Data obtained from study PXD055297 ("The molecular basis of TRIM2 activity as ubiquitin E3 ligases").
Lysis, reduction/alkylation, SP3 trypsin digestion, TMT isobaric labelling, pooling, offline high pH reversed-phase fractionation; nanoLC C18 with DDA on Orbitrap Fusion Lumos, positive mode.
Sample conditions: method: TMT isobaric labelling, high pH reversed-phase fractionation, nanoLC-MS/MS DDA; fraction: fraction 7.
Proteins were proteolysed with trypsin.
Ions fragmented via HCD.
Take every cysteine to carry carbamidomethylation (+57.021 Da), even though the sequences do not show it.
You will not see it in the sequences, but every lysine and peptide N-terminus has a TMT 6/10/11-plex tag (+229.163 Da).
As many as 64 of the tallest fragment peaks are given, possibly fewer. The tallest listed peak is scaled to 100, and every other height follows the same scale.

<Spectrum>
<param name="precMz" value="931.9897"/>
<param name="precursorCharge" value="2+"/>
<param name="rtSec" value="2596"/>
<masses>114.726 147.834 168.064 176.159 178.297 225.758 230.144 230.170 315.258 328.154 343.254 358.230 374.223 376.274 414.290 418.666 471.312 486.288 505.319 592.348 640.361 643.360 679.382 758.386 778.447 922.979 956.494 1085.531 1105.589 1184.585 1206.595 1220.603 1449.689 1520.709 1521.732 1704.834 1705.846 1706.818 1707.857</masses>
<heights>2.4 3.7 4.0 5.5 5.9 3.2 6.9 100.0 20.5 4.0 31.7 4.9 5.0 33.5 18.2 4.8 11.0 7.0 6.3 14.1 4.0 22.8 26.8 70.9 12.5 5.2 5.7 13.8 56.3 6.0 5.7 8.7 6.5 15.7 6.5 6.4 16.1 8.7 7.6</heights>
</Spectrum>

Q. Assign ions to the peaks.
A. y1 +K (376.274); y2 +E (505.319); y3 +S (592.348); y4 +S (679.382); y5 +V (778.447); y8 +PTE (1105.589); y12 (1449.689); y13 +A (1520.709); b1 +I (343.254); b2 +A (414.290); b3 +G (471.312); b5 +GD (643.360); b6 +D (758.386); b8 +PT (956.494); b9 +E (1085.531); b10 +V (1184.585); a1 (315.258); parent-H2O 2+ (922.979); whole tag (230.170)

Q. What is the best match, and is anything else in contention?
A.
1) IAGGDDPTEVSSEK	0.99

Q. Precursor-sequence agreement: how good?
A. Since the calculated m/z is 931.9910, the error works out to -1.4 ppm.

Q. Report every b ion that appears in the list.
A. b1, b2, b3, b5, b6, b8, b9 and b10.

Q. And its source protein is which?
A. Kinesin family member 13B (Kif13b, A0A286YCV9, Mus musculus), residues 848 to 861.

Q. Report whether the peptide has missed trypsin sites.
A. No, none.